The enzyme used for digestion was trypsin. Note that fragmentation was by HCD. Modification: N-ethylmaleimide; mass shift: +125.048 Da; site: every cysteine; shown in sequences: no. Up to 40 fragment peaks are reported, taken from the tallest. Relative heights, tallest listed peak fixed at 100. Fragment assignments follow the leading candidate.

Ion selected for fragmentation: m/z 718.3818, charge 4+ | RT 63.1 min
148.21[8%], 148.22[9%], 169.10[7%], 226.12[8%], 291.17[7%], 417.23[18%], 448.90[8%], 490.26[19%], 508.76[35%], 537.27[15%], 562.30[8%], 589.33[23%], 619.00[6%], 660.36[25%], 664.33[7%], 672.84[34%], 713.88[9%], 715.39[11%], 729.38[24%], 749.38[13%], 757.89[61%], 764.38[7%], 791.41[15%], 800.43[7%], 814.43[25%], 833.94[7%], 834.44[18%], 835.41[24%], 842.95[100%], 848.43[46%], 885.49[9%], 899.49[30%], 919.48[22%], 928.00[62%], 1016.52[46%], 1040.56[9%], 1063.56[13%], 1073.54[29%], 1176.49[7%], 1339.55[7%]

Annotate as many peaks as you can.
169.10 internal PA | 226.12 internal GPA | 291.17 y3 | 448.90 b13^3 | 490.26 y6 | 508.76 y12^2 | 537.27 y13^2 | 562.30 b17^3 | 589.33 y7 | 619.00 b19^3 | 660.36 y8 | 664.33 b13-17^2 | 672.84 b13^2 | 713.88 parent-18^4 | 729.38 b14^2 | 749.38 b15-17^2 | 757.89 b15^2 | 764.38 b7 | 791.41 y9 | 814.43 b16^2 | 833.94 b17-18^2 | 834.44 b17-17^2 | 835.41 b8 | 842.95 b17^2 | 848.43 y10 | 899.49 b18^2 | 928.00 b19^2 | 1016.52 y12 | 1040.56 b22^2 | 1073.54 y13

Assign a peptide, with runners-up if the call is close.
QRPASSHAPLQNGIGLGLGPAGMAVGAASGK, probability 99%

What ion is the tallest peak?
Identity of m/z 842.95: b17^2 - the first 17 residues (QRPASSHAPLQNGIGLG), charge 2+.